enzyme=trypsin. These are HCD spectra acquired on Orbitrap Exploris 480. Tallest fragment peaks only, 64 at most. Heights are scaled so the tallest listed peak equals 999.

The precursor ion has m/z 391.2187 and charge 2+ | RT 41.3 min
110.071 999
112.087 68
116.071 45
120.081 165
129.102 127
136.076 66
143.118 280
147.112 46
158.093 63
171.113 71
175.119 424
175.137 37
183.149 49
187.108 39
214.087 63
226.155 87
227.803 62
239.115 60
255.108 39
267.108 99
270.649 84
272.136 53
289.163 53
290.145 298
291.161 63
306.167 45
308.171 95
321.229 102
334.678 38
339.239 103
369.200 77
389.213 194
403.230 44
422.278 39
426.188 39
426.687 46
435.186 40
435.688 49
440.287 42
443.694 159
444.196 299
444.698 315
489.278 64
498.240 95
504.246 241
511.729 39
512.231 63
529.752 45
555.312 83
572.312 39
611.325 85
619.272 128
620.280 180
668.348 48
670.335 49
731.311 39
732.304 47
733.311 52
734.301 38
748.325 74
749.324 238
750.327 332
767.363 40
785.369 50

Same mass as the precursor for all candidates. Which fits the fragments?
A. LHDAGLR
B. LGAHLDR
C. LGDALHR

LGAHLDR (B).

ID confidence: almost certain
Assigned peaks:
- Imm-H, 110.071
- Imm-R-NH3, 112.087
- a2+, 143.118
- y1-NH3+, 158.093
- b2+, 171.113
- y1+, 175.119
- y4++, 270.649
- y2-H2O+, 272.136
- y2+, 290.145
- y5++, 306.167
- y6++, 334.678
- y3+, 403.230
- y5+, 611.325
- y6+, 668.348
Further peaks fit a co-eluting peptide: KPITDDDVDR/3 at m/z 391.86, with b2+ 226.155, b3+ 339.239, y3+ 389.213, b4+ 440.287, b5+ 555.312, y5+ 619.272, b7+ 785.369